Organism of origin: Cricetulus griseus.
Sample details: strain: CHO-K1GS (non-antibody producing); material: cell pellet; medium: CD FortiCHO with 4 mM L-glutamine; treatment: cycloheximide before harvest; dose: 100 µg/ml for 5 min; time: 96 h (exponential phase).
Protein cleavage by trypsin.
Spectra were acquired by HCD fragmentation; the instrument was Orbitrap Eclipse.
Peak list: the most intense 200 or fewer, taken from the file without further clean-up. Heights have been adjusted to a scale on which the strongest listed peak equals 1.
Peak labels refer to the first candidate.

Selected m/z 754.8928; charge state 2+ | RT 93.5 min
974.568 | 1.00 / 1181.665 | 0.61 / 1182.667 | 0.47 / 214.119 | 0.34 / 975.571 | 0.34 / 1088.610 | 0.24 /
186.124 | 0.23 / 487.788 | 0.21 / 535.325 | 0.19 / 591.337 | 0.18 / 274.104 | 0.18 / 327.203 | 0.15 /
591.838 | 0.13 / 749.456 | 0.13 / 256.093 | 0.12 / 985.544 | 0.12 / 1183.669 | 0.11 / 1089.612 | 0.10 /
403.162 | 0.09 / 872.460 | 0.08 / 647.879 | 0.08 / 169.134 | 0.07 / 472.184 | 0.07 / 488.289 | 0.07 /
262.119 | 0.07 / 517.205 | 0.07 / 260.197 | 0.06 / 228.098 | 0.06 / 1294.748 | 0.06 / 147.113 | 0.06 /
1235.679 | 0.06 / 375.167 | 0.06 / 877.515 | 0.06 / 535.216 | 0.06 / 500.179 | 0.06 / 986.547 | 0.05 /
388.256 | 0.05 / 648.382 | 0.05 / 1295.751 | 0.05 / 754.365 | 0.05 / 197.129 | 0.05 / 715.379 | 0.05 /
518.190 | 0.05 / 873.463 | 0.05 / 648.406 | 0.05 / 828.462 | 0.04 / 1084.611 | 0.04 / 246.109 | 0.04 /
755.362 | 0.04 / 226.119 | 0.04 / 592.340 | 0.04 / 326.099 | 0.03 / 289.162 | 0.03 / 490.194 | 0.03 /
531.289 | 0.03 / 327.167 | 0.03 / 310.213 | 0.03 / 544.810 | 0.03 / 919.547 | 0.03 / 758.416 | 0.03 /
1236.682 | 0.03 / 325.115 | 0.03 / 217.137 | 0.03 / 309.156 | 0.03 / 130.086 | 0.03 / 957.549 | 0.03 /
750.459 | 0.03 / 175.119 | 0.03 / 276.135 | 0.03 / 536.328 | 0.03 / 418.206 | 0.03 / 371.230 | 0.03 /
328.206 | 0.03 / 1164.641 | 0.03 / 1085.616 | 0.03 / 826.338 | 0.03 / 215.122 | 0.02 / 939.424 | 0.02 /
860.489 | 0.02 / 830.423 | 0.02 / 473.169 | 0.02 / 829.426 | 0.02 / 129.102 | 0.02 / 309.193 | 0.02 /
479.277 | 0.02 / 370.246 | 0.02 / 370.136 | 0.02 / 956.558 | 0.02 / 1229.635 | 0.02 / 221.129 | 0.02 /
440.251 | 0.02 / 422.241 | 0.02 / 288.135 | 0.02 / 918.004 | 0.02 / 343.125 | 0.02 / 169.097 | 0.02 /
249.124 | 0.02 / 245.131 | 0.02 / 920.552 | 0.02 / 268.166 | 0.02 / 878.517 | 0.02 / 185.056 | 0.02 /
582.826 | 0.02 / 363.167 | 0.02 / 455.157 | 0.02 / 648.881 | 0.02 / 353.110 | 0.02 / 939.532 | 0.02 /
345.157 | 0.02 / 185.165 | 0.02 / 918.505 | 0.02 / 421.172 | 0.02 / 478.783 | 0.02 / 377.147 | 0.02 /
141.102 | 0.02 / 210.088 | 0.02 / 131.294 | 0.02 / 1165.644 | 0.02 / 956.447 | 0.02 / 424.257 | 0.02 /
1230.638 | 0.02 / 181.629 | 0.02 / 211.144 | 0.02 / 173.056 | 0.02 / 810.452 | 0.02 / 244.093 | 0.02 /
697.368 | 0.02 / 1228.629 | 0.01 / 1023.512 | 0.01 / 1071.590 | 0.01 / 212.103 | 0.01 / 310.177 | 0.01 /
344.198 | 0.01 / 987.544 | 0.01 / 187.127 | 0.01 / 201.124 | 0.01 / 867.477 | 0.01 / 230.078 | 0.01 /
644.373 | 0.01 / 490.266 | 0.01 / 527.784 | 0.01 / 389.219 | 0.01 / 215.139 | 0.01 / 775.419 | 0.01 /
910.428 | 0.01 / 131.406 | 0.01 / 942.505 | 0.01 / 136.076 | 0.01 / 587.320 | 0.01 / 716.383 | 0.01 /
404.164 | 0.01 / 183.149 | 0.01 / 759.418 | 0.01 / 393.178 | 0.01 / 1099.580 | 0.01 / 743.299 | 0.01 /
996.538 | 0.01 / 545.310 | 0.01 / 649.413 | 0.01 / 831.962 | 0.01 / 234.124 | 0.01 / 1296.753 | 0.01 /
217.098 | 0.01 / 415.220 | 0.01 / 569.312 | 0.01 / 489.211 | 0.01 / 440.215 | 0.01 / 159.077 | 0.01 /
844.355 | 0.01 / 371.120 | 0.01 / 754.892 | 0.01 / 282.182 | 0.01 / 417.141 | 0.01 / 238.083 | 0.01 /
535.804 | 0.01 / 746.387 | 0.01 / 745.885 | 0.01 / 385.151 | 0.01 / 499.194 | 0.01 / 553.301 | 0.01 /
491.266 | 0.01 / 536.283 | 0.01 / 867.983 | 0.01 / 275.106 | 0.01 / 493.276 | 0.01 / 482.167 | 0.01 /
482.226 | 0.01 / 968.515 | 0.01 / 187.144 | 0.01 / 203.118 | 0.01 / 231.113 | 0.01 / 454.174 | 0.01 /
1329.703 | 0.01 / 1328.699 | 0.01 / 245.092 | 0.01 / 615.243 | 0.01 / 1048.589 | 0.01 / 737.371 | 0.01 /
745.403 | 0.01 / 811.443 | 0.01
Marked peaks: 147.11 = y(1) +K, 260.20 = y(2) +I, 388.26 = y(3) +Q, 535.33 = y(4) +F, 648.41 = y(5) +I, 749.46 = y(6) +T, 877.52 = y(7) +Q, 974.57 = y(8) +P, 487.79 = y(8)²⁺, 1088.61 = y(9) +N, 544.81 = y(9)²⁺, 1235.68 = y(10) +F, 173.06 = b(2) +DG, 274.10 = b(3) +T, 421.17 = b(4) +F, 535.22 = b(5) +N, 129.10 = y(1)-H2O, 130.09 = y(1)-NH3, 370.25 = y(3)-H2O, 371.23 = y(3)-NH3, 860.49 = y(7)-NH3, 956.56 = y(8)-H2O, 957.55 = y(8)-NH3, 478.78 = y(8)-H2O²⁺, 479.28 = y(8)-NH3²⁺, 1071.59 = y(9)-NH3, 535.80 = y(9)-H2O²⁺, 256.09 = b(3)-H2O, 403.16 = b(4)-H2O, 517.21 = b(5)-H2O, 518.19 = b(5)-NH3, 615.24 = b(6)-NH3, 743.30 = b(7)-NH3, 844.36 = b(8)-NH3, 956.45 = b(9)-H2O, 246.11 = a(3), 393.18 = a(4), 745.89 = parent-H2O²⁺, 754.89 = parent²⁺, 159.08 = int GT, 187.14 = int TI-CO, 197.13 = int TI-H2O, 212.10 = int NP, 215.14 = int TI, 221.13 = int TF-CO, 226.12 = int PQ, 231.11 = int TF-H2O, 234.12 = int FN-CO, 249.12 = int TF, 262.12 = int FN, 276.14 = int FQ, 309.16 = int PQT-H2O, 327.17 = int PQT, 345.16 = int TFN-H2O, 363.17 = int TFN, 389.22 = int IFQ, 440.25 = int PQTI, 490.27 = int QTIF, 587.32 = int PQTIF, 715.38 = int PQTIFQ, 275.11 = b(3)+i, 404.16 = b(4)-H2O+i, 488.29 = y(8)²⁺+i, 536.33 = y(4)+i, 545.31 = y(9)²⁺+i, 649.41 = y(5)+i, 716.38 = int PQTIFQ+i, 746.39 = parent-H2O²⁺+i, 750.46 = y(6)+i, 878.52 = y(7)+i, 975.57 = y(8)+i, 1089.61 = y(9)+i, 1236.68 = y(10)+i
First choice: DGTFNPQTIFQIK - 99%
Matched intensity: 46%
Cleavages seen: 11 of 12
Observed mass: 1507.771 Da
Residues the ladder does not order: D1-G2
Likely interfering peptide: NVLPVLNNLLENR/2 at m/z 754.44, with 175.12 = y(1), 214.12 = b(2), 289.16 = y(2), 327.20 = b(3), 418.21 = y(3), 424.26 = b(4), 531.29 = y(4), 644.37 = y(5), 758.42 = y(6), 872.46 = y(7), 985.54 = y(8), 1084.61 = y(9), 1181.67 = y(10), 1294.75 = y(11)